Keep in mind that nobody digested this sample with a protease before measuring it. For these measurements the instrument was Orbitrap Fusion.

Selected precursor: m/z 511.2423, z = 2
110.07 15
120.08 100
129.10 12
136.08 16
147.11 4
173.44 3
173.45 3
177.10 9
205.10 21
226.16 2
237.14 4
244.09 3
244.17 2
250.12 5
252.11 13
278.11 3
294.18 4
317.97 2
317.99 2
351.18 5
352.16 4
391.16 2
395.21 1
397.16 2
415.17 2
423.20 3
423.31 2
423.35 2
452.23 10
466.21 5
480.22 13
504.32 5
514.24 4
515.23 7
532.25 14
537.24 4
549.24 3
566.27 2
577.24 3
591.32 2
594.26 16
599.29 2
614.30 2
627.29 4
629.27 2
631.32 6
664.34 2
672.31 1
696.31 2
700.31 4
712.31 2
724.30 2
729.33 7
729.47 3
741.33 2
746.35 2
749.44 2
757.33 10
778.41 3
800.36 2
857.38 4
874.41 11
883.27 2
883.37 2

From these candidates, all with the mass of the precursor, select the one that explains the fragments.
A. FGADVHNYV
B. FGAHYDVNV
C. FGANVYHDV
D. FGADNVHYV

Pick A, FGADVHNYV.

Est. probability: 99%
Identified fragments:
* 110.07 = Imm-H
* 120.08 = Imm-F
* 136.08 = Imm-Y
* 177.10 = a_2
* 205.10 = b_2
* 237.14 = internal VH
* 244.09 = internal GAD
* 250.12 = internal NY-CO
* 252.11 = internal HN
* 278.11 = internal NY
* 351.18 = internal VHN
* 352.16 = internal DVH
* 391.16 = b_4
* 415.17 = internal HNY
* 423.20 = internal ADVH
* 466.21 = internal DVHN
* 514.24 = y_4-H2O
* 515.23 = y_4-NH3
* 532.25 = y_4
* 599.29 = a_6
* 614.30 = y_5-NH3
* 627.29 = b_6
* 631.32 = y_5
* 724.30 = b_7-NH3
* 741.33 = b_7
* 746.35 = y_6
* 800.36 = y_7-NH3
* 857.38 = y_8-NH3
* 874.41 = y_8